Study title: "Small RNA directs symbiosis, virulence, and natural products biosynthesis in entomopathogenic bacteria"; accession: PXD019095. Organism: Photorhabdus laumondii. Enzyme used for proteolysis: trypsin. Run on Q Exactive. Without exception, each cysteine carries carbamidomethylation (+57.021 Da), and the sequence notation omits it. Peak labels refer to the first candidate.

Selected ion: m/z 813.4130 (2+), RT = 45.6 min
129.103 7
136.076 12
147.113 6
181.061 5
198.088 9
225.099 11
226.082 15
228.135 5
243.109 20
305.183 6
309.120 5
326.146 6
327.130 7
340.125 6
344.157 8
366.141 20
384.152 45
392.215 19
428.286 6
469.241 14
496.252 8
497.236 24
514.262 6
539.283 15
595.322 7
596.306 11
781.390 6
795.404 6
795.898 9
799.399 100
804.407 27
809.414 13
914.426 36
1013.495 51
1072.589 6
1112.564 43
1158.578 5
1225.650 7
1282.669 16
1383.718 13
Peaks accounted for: 129.103 y1-H2O | 136.076 Y immonium | 147.113 y1 | 225.099 b2-H2O | 226.082 b2-NH3 | 243.109 b2 | 305.183 y3 | 326.146 b3-H2O | 327.130 b3-NH3 | 344.157 b3 | 384.152 b4-NH3 | 392.215 y4 | 496.252 b5-H2O | 497.236 b5-NH3 | 514.262 b5 | 539.283 y5 | 595.322 b6-H2O | 596.306 b6-NH3 | 781.390 y7-H2O | 799.399 y7 | 804.407 p-H2O(2+) | 809.414 b8-H2O | 914.426 y8 | 1013.495 y9 | 1112.564 y10 | 1225.650 y11 | 1282.669 y12 | 1383.718 y13
Proposed peptides: {"QNTGLVVDPYFSGTK": "99%"}
Chemical formula: C73H112N18O24; Calculated monoisotopic mass: 1624.8097 Da; Intensity explained: 85%; Cleavages seen: 11 of 14; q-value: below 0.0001; Source protein: Glycerol kinase (glpK, Q7MYB6); Position in protein: 128-142; Organism: Photorhabdus laumondii; Precursor neutral mass: 1624.811 Da; Stretches of unproven order: Q1-N2, P9-Y10, G13-T14